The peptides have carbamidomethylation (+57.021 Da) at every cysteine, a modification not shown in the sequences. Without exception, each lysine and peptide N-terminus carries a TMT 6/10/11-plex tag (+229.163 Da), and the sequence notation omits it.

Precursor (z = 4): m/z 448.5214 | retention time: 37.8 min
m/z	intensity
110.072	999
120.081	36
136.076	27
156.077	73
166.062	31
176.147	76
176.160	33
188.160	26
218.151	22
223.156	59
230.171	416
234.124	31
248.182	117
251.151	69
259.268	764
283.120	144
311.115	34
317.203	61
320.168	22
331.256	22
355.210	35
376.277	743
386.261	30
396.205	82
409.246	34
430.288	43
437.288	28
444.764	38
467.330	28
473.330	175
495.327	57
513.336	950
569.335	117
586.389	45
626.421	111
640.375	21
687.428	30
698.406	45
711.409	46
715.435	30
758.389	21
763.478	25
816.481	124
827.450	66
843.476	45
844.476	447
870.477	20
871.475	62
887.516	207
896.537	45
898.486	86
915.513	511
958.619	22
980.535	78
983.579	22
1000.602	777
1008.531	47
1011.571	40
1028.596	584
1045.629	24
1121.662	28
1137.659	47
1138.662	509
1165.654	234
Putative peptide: SLREEALHLHK
Conf.: almost certain
Modified residues: only the fixed ones; Mass error: -0.2 ppm; Explained intensity: 69%; Taxon: Bacillus subtilis; Order not fixed by the main ion series: none
Peaks accounted for:
m/z 376.28: y1
m/z 513.34: y2
m/z 626.42: y3
m/z 763.48: y4
m/z 317.20: b1
m/z 430.29: b2
m/z 586.39: b3
m/z 715.44: b4
m/z 844.48: b5
m/z 915.51: b6
m/z 1028.60: b7
m/z 1165.65: b8
m/z 495.33: y2-H2O
m/z 698.41: b4-NH3
m/z 827.45: b5-NH3
m/z 898.49: b6-NH3
m/z 1011.57: b7-NH3
m/z 816.48: a5
m/z 887.52: a6
m/z 1000.60: a7
m/z 1137.66: a8
m/z 223.16: internal-LH-CO
m/z 251.15: internal-LH
m/z 110.07: imm(H)
m/z 230.17: cleaved tag

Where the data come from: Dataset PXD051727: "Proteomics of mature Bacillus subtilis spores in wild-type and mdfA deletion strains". organism=Bacillus subtilis PY79. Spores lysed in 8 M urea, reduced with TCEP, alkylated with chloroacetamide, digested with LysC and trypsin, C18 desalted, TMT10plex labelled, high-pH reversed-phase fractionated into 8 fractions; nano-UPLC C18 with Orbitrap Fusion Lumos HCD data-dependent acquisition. Experimental condition: strain: PY79; material: mature spores; extract: high pH reversed-phase peptide fraction; fraction: 4. Proteins were subjected to digestion with trypsin.